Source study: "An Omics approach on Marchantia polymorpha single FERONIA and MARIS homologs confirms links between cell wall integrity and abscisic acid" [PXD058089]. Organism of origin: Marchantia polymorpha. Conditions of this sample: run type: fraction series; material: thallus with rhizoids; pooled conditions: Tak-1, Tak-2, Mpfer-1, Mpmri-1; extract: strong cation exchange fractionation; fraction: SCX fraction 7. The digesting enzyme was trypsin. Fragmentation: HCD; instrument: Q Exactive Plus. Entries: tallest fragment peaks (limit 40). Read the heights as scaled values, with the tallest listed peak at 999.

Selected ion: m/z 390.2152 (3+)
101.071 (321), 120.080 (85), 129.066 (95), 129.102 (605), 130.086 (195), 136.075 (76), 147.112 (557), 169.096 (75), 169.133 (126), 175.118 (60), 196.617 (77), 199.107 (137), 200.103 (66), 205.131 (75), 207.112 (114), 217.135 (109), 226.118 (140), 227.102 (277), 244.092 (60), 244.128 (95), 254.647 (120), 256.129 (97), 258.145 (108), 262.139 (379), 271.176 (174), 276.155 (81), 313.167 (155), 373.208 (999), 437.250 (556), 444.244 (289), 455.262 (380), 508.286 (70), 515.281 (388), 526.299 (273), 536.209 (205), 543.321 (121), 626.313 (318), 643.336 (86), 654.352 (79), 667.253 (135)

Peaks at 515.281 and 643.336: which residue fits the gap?
With a residue mass of 128.059, glutamine (Q) matches the gap of 128.055.

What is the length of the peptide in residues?
Length: 12 residues.

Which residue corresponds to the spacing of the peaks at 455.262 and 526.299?
The residue mass of alanine (A) is 71.037, which matches the gap of 71.037.

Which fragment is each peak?
y1 +K 147.112 | y2 +E 276.155 | y3 +P 373.208 | y4 +A 444.244 | y5 +A 515.281 | y5(2+) 258.145 | y6 +Q 643.336 | b3 +KAA 271.176 | b5 +PS 455.262 | b6 +A 526.299 | b7 +Q 654.352 | y1-18 129.102 | y1-17 130.086 | y6-17 626.313 | y6-18(2+) 313.167 | b5-18 437.250 | b6-18 508.286 | b6-18(2+) 254.647 | AP internal 169.096 | PE-28 internal 199.107 | AQ internal 200.103 | PE internal 227.102 | APS internal 256.129 | imm. Q 101.071

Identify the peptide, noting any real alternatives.
KAAPSAQAAPEK
Confidence in the match: 99%
Close rivals: none found

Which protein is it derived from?
tRNA-binding domain-containing protein (AXG93_2079s1140, A0A176VUW3), residues 175 to 186; it is shared, with other genes numbering 1.

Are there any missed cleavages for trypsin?
The missed-cleavage count is 1, with no cut after K1.

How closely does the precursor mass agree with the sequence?
Referenced to the computed m/z of 390.2155, the error is -0.9 ppm.

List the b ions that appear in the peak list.
b3, b5, b6 and b7.